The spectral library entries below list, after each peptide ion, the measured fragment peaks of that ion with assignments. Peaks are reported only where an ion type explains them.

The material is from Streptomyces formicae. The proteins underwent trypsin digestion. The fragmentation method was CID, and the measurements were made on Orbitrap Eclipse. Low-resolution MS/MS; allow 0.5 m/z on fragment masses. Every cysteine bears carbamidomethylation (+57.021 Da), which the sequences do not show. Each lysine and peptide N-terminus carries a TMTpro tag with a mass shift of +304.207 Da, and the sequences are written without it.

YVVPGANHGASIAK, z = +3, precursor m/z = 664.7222
"451.30","46" <y1>
"452.32","6" <y1 M+1>
"468.25","8" <b1>
"494.28","17" <y7²⁺ or b7-H2O²⁺>
"522.38","100" <y2>
"523.34","12" <y2 M+1>
"567.35","39" <b2>
"568.37","10" <b2 M+1>
"571.91","47" <b8²⁺>
"586.73","8" <y9²⁺>
"600.39","44" <b9²⁺>
"635.71","86" <b10²⁺>
"638.37","17" <a3>
"658.83","21" <precursor-H2O³⁺>
"670.39","19" <b11-H2O²⁺>
"679.30","24" <b11²⁺>
"713.32","6" <y12²⁺>
"722.45","53" <y4>
"723.50","7" <y4 M+1>
"726.88","73" <b12-H2O²⁺>
"735.92","27" <b12²⁺>
"771.33","18" <b13²⁺>
"793.47","22" <y5>
"794.60","8" <y5 M+1>
"820.48","12" <b5>
"850.50","61" <y6>
"851.62","11" <y6 M+1>
"891.58","6" <b6>
"1005.48","27" <b7>
"1172.68","62" <y9>
"1173.73","40" <y9 M+1>
"1326.64","6" <y11>
Match confidence: very strong